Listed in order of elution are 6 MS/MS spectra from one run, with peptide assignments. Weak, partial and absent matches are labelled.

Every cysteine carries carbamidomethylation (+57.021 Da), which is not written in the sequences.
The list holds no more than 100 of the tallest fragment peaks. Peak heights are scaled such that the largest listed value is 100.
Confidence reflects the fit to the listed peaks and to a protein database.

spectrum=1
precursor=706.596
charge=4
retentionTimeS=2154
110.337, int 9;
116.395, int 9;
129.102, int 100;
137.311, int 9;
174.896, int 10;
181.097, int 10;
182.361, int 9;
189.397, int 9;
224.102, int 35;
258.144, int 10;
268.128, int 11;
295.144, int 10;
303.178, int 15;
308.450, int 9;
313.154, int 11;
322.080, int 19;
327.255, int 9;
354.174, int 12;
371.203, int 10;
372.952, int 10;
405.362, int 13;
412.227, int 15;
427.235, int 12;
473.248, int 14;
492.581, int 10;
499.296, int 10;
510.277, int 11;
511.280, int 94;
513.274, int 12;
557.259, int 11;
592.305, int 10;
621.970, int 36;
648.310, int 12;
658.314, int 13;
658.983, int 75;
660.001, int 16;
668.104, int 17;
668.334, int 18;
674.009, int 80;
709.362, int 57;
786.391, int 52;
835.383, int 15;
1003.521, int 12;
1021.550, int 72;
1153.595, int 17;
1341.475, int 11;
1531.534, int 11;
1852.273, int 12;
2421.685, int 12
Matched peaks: y1-18 129.102; y2-17 258.144; internal-PGS[Phospho] 322.080; b3-17 354.174; b3 371.203; y3 412.227; y7^2 427.235; b4 499.296; y9^2 511.280; b9^2 513.274; y15^3 557.259; y13-98^2 709.362; y15-98^2 786.391; y15^2 835.383; y9 1021.550; b11 1153.595
Ranking:
1. KNQKPSQVN[Deamidated]GAPGS[Phospho]PTEPAGQKQHQK via the M+1 peak | 85%
2. something else | 15%
Share of listed intensity explained: 48%
Order taken from the database: K1-Q3, P5-N9, G10-A11, P12-E17, P18-A19, G20-Q23, H24-K26

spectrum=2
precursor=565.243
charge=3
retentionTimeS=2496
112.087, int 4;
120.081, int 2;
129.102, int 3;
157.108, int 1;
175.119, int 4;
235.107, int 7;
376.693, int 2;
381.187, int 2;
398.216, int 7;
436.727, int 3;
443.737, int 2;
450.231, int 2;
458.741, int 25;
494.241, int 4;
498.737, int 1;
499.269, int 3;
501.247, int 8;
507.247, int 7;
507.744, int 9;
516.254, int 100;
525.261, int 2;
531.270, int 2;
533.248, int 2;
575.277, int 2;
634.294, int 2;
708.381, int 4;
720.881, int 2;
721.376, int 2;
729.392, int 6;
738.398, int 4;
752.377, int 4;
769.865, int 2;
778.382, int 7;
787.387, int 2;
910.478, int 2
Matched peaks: no ion series assigned
Ranking: not identified

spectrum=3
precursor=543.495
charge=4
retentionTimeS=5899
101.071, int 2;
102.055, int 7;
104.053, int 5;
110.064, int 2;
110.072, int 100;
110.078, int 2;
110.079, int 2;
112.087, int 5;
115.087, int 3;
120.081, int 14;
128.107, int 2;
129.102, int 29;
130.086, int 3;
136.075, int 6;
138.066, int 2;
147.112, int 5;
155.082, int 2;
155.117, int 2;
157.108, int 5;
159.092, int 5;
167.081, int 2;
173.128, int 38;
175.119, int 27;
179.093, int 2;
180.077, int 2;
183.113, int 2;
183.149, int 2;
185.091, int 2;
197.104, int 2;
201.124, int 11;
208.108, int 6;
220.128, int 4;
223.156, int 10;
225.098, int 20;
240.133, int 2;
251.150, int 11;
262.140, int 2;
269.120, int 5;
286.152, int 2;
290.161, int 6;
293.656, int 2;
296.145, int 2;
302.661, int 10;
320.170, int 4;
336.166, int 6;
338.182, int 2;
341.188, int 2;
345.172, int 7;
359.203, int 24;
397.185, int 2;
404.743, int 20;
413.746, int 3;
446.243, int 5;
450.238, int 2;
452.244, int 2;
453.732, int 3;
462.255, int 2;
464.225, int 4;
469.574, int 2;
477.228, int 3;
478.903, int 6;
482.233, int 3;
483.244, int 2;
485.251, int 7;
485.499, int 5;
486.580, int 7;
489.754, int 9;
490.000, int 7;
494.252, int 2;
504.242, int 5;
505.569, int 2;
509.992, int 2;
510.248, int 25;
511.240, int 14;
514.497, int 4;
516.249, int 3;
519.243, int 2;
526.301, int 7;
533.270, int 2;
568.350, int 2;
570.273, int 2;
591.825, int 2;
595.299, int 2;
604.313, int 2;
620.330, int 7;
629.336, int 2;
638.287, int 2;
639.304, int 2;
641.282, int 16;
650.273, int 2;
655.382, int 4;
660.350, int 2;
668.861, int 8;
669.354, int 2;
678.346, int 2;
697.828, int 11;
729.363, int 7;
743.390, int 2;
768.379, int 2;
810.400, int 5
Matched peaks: immonium M 104.053; immonium H 110.072; immonium R-17 112.087; y1-18 157.108; y1 175.119; a2 197.104; b2 225.098; b3-18 320.170; b3 338.182; y3-18 341.188; y3 359.203; y6^2 397.185; y7-98^2 404.743; y7^2 453.732; y8-98^2 462.255; b5-18 464.225; y12^3 478.903; b5 482.233; y8^2 511.240; y9-98^2 526.301; y10-98^2 591.825; y11-98^2 620.330; b7-98 638.287; y12-98^2 668.861
Ranking:
1. HSLSGSS[Phospho]PGMKDIPRT[Phospho]PSR via the M+1 peak | 65%
2. HSLSGS[Phospho]SPGMKDIPRT[Phospho]PSR via the M+1 peak | 20%
3. HSLS[Phospho]GSSPGMKDIPRT[Phospho]PSR via the M+1 peak | 10%

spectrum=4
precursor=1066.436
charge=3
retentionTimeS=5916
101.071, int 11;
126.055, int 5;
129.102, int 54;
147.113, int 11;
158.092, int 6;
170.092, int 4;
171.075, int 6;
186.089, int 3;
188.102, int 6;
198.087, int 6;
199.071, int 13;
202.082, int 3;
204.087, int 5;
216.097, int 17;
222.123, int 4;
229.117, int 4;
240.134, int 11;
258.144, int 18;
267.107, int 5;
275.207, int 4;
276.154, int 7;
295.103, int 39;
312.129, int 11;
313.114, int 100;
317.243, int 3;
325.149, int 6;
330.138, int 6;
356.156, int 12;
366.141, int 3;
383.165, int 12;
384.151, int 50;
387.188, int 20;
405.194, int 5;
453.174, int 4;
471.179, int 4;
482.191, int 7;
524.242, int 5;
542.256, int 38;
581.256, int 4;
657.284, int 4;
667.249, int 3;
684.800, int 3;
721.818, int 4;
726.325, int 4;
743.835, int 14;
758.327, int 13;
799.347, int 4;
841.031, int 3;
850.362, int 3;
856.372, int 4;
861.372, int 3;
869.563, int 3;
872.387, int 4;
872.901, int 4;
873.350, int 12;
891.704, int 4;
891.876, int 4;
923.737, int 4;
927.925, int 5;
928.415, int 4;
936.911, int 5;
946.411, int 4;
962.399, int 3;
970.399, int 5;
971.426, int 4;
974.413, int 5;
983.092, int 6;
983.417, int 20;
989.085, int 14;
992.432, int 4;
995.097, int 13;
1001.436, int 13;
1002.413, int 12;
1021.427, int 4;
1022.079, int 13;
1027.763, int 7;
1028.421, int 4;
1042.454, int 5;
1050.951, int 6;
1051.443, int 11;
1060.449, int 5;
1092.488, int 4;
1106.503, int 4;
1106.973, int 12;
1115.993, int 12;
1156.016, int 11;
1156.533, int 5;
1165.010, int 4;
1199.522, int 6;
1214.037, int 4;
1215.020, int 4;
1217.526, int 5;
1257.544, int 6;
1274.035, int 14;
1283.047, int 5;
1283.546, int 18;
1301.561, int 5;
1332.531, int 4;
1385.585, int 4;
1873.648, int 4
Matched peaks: a1 101.071; y1-18 129.102; y1 147.113; internal-NA-28 158.092; internal-NA 186.089; a2 188.102; b2-18 198.087; b2-17 199.071; internal-SN 202.082; b2 216.097; internal-VE 229.117; y2-18 258.144; internal-HE 267.107; y2 276.154; b3-18 312.129; b3-17 313.114; b3 330.138; b4-18 383.165; b4-17 384.151; y3-18 387.188; y3 405.194; b5-17 471.179; y4-18 524.242; y4 542.256; y5 657.284; y13-98^2 743.835; y6 758.327; y7 873.350; y16-98^2 936.911; y17-98^2 1001.436; y8 1002.413; y10-18 1199.522; y20^2 1214.037; y10 1217.526; b12-98 1257.544
Ranking:
1. QSNASS[Phospho]DVEVEEKETS[Phospho]VSKEDTDHEEK via the M+1 peak | 45%
2. QSNASS[Phospho]DVEVEEKET[Phospho]SVSKEDTDHEEK via the M+1 peak | 30%
3. QSNAS[Phospho]SDVEVEEKETS[Phospho]VSKEDTDHEEK via the M+1 peak | 10%
4. QSNAS[Phospho]SDVEVEEKET[Phospho]SVSKEDTDHEEK via the M+1 peak | 5%

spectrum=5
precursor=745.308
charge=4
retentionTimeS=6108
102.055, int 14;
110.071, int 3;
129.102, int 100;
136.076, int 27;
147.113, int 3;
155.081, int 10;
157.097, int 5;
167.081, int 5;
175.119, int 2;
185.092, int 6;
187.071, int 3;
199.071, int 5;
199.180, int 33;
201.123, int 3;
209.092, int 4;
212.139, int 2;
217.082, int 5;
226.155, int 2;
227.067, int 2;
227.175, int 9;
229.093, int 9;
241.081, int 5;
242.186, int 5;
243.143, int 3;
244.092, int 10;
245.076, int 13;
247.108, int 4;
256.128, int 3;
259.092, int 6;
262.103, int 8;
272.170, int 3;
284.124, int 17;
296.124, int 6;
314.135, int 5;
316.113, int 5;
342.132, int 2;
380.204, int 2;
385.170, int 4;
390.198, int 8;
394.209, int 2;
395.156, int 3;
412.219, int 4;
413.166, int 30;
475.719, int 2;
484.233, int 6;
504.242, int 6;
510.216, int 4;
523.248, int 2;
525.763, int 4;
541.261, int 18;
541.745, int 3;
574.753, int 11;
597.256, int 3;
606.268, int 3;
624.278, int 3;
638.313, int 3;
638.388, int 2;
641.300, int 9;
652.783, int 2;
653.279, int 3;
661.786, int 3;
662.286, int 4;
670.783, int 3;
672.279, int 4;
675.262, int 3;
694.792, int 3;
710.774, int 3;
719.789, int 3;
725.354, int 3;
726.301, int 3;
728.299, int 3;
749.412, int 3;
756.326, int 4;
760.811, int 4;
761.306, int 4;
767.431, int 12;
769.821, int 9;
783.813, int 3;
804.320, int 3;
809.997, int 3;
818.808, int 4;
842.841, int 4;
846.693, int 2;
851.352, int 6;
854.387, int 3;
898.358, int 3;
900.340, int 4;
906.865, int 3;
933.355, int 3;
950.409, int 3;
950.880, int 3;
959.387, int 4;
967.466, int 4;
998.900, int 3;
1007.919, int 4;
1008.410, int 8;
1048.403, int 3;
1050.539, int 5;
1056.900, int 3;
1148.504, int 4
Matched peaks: immonium E 102.055; immonium H 110.071; immonium Y 136.076; a2 199.180; b2 227.175; y2-18 244.092; y2-17 245.076; y2 262.103; internal-PGE 284.124; internal-EPS-18 296.124; internal-EPS 314.135; internal-GEE 316.113; internal-HNK 380.204; y3 390.198; internal-KPGE 412.219; internal-PGEE 413.166; y8-98^2 484.233; y4 504.242; internal-PGEEP 510.216; y9-98^2 541.745; internal-PGEEPS 597.256; y10-98^2 606.268; y5-17 624.278; b6 638.388; y5 641.300; y11-98^2 670.783; y11-18^2 710.774; y12-98^2 728.299; b7-18 749.412; y6 756.326; b7 767.431; y13-98^2 818.808; y14-98^2 900.340; y8-98 967.466; y8-17 1048.403; y17-98^2 1056.900
Ranking:
1. LLKPGEEPSEYT[Phospho]DEEDT[Phospho]KDHNKQD via the M+1 peak | 80%
2. LLKPGEEPSEY[Phospho]TDEEDT[Phospho]KDHNKQD via the M+1 peak | 15%

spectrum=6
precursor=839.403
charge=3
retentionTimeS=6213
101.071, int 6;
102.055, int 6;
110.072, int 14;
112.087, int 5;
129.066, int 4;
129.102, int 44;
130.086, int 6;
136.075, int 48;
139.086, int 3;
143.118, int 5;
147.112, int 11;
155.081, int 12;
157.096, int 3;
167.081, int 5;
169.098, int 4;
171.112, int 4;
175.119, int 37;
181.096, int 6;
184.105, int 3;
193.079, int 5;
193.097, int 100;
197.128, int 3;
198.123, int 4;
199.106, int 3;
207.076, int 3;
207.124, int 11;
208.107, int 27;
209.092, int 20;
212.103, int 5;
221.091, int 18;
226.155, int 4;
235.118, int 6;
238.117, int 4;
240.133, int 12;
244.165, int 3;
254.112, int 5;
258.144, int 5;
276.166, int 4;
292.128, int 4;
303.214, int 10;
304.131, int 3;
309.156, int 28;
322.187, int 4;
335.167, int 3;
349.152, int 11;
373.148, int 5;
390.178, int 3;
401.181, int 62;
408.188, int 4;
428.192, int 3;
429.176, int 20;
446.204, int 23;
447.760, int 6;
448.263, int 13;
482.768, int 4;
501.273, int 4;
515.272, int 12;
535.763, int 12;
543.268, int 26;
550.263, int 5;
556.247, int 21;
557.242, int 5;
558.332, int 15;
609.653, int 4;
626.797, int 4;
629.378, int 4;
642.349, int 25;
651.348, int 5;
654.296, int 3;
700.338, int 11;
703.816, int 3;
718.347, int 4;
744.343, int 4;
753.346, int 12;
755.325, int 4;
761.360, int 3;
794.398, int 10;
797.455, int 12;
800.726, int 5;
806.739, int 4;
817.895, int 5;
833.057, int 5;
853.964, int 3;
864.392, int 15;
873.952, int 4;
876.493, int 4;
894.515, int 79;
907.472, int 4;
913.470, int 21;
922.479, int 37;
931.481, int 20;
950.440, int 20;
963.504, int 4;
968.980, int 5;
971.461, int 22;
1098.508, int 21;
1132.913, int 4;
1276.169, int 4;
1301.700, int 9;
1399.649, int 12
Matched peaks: a1 101.071; immonium H 110.072; immonium R-17 112.087; immonium Y 136.075; internal-PG 155.081; internal-PA 169.098; y1 175.119; internal-GY-28 193.097; a2 198.123; internal-PH-28 207.124; b2-18 208.107; b2-17 209.092; internal-PN 212.103; internal-GY 221.091; internal-PH 235.118; internal-PAA 240.133; internal-YQ 292.128; y2 303.214; internal-PPN 309.156; internal-GYQ 349.152; b4-18 428.192; b4-17 429.176; b4 446.204; y9^2 447.760; y9^2 iso1 448.263; internal-PPNPH 543.268; b5-18 556.247; b5-17 557.242; y5 558.332; b12-18^2 626.797; y6 629.378; y14-98^2 651.348; b6-17 654.296; y14^2 700.338; y8 797.455; precursor-18^3 833.057; b8-18 864.392; y18-98^2 873.952; y9-18 876.493; y9 894.515; y19-98^2 922.479; y19^2 971.461; b10-18 1098.508; y14-98 1301.700; y14 1399.649
Ranking:
1. QPGYQPPNPHPGPSS[Phospho]PPAAPASKR via the M+1 peak | 75%
2. QPGYQPPNPHPGPS[Phospho]SPPAAPASKR via the M+1 peak | 10%

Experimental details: Derived from Homo sapiens. Conditions of this sample: health: multiple myeloma; strain: AMO-1; extract: phosphopeptide enrichment (Fe3+-IMAC). The digesting enzyme was trypsin. MS instrument: Q Exactive Plus | fragmentation: HCD.